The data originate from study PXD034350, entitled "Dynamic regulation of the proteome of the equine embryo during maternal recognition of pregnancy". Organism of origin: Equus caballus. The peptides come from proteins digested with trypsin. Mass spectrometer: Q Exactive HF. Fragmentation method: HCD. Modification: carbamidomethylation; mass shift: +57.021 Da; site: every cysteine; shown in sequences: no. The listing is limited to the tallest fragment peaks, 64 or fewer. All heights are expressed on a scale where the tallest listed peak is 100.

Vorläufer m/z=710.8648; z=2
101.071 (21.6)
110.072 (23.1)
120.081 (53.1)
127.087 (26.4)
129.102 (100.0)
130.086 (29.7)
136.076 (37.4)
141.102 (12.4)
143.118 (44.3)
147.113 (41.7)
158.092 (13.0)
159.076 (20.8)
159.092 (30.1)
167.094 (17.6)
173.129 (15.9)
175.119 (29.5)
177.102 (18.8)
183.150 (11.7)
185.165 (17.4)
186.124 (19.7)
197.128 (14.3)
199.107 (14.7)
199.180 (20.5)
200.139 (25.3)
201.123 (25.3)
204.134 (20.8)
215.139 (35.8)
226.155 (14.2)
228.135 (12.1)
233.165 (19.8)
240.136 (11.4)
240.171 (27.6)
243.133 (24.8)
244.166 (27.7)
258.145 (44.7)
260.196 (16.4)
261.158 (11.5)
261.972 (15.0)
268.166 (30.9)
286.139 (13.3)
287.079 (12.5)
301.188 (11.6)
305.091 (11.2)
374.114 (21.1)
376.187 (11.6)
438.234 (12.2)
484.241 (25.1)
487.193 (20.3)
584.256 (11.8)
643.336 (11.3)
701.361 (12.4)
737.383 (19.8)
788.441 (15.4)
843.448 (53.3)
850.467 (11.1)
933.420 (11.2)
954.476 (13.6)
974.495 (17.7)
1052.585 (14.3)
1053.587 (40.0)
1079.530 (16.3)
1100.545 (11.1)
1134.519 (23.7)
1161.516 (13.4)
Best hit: KATM[Oxidation]QGDREQLK
How sure: high
Modifications: oxidation on M4 | Formula: C57H101N19O21S | Monoisotopic mass: 1419.7140 Da | Mass error: +0.7 ppm | Bonds covered: 4 of 11 | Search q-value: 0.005 | Stretches of unproven order: K1-A2, M4-Q10
Fragment ions: imm(Q) 101.071, y_1-H2O 129.102, y_1-NH3 130.086, y_1 147.113, b_2 200.139, y_2 260.196, b_3 301.188